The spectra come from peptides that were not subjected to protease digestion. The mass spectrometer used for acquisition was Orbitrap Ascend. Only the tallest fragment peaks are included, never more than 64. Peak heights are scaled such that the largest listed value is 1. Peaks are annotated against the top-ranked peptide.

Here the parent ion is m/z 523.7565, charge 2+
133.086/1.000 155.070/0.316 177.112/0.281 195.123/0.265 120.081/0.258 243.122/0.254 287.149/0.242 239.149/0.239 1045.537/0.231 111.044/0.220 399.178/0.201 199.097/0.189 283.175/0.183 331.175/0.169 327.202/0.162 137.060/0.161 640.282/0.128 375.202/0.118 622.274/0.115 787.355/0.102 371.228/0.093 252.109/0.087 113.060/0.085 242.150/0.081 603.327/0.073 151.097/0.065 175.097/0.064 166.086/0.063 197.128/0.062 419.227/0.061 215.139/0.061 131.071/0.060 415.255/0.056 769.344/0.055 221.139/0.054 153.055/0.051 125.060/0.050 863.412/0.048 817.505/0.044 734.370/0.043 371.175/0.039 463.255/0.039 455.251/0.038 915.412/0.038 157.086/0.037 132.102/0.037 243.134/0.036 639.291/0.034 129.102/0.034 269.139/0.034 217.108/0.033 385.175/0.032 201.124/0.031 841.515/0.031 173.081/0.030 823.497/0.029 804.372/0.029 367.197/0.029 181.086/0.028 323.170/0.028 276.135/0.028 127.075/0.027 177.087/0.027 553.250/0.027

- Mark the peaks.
  132.102 is y1; 252.109 is b2; 399.178 is b3; 553.250 is b5; 640.282 is b6; 787.355 is b7; 915.412 is b8; 242.150 is y2-H2O; 243.134 is y2-NH3; 622.274 is b6-H2O; 769.344 is b7-H2O; 385.175 is b7-H2O²⁺; 120.081 is immonium F

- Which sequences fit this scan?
  NHFPGSFQI, 0.99

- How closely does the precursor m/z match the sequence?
  theoretical_mz=523.7563; error=+0.3 ppm.